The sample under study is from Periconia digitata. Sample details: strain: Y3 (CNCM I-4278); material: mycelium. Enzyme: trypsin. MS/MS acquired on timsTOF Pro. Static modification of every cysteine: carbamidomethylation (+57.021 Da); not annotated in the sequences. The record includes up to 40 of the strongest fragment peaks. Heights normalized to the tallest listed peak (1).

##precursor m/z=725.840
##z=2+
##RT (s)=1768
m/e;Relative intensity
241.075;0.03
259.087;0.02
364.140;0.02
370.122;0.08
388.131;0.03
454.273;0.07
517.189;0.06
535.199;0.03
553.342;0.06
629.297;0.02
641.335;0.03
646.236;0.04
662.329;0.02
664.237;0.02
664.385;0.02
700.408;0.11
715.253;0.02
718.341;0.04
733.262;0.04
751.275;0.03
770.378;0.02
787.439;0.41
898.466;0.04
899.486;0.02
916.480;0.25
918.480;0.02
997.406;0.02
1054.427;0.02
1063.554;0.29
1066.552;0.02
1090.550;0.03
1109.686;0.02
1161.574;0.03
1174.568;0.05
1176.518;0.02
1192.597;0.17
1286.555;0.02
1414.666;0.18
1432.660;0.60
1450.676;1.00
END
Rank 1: EEEFESFVGHLK
ID confidence: 0.99
Next best: none found
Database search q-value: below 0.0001; From protein: Cytochrome b mRNA-processing protein 4 (PDIGIT_LOCUS12427, A0A9W4XP87); Order not fixed by the main ion series: H10-K12
Peaks accounted for: 1450.68 (parent), 787.44 (y7), 1063.55 (y9), 916.48 (y8), 1192.60 (y10), 700.41 (y6), 370.12 (b3-H2O), 454.27 (y4), 553.34 (y5), 517.19 (b4-H2O), 1174.57 (y10-H2O), 898.47 (y8-H2O), 646.24 (b5-H2O), 733.26 (b6-H2O), 535.20 (b4), 388.13 (b3), 751.28 (b6), 664.24 (b5), 1054.43 (b9), 1286.56 (b11-H2O), 259.09 (b2), 997.41 (b8)